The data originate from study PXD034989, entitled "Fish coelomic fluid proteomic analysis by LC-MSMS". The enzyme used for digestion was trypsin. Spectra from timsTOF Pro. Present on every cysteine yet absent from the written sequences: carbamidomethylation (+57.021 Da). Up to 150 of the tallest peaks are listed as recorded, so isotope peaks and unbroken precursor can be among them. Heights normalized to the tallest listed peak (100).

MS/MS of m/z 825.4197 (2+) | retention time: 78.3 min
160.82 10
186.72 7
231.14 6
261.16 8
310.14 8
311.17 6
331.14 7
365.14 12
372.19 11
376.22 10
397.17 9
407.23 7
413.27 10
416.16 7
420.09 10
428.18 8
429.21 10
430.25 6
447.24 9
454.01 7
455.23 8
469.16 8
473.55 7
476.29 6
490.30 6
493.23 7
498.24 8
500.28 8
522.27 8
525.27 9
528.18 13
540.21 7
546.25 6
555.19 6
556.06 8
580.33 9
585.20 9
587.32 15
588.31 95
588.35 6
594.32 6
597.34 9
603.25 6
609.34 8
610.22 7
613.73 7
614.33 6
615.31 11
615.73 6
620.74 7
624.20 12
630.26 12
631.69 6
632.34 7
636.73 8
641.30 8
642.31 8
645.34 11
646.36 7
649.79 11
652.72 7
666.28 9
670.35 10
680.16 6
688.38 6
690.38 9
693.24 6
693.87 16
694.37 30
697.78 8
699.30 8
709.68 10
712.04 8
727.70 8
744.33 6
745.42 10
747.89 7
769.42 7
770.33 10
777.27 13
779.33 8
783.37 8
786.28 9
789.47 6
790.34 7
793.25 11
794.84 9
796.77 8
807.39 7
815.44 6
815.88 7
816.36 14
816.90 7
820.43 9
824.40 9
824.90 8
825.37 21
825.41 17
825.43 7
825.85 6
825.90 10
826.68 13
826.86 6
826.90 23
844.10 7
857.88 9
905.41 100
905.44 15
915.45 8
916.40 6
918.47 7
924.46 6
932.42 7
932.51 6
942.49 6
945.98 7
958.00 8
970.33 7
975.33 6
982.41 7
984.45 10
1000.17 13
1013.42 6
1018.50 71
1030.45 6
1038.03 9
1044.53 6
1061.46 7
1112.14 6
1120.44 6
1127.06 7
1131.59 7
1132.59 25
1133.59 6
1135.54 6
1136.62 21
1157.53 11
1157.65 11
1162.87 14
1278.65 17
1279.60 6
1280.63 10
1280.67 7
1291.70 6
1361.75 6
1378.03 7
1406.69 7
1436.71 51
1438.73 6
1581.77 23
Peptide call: SAVNFLLDAMPSQTR - 0.90
Mods: none
Chemical formula: C71H116N20O23S
Calculated mass: 1648.8243 Da
Error: +0.3 ppm
Share of listed intensity explained: 21%
Bond coverage: 5 of 14
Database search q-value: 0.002
Precursor neutral mass: 1648.825 Da
Residues whose order the peaks leave open: S1-N4, D8-M10, P11-R15
Peak labels: 372.19 is b(4), 588.31 is y(5), 614.33 is b(6)-H2O, 615.31 is b(6)-NH3, 632.34 is b(6), 745.42 is b(7), 816.90 is precursor-NH3++, 905.41 is y(8), 1018.50 is y(9), 1131.59 is y(10), 1278.65 is y(11)